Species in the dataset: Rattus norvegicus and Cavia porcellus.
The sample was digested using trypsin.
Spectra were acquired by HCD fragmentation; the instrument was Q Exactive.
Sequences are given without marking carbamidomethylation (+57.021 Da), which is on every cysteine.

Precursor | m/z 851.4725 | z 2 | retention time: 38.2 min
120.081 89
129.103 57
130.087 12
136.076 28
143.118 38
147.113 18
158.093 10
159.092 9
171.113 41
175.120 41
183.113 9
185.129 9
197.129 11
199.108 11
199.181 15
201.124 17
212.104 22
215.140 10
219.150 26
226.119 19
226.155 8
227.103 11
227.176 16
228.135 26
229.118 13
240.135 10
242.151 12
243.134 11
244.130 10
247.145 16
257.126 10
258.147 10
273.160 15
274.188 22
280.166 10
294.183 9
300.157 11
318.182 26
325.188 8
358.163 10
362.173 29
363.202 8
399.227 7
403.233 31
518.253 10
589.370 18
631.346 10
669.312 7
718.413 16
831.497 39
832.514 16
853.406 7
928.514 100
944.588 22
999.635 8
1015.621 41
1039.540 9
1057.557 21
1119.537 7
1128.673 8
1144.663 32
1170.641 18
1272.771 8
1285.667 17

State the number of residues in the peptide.
16 residues in total.

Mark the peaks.
y1 = 175.120, b2 = 171.113, y9 = 1015.621, y7 = 831.497, a2 = 143.118, y10 = 1144.663, b3 = 228.135, y8 = 944.588, y5 = 589.370, y6 = 718.413, IGS-H2O internal = 240.135, IGS internal = 258.147, y1-NH3 = 158.093, y3 = 363.202

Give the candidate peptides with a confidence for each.
GIGSDKEAILELITSR, strong

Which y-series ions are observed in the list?
y1, y3, y5, y6, y7, y8, y9 and y10.

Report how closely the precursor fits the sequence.
Taking 851.4727 as the calculated m/z, the error equals -0.2 ppm.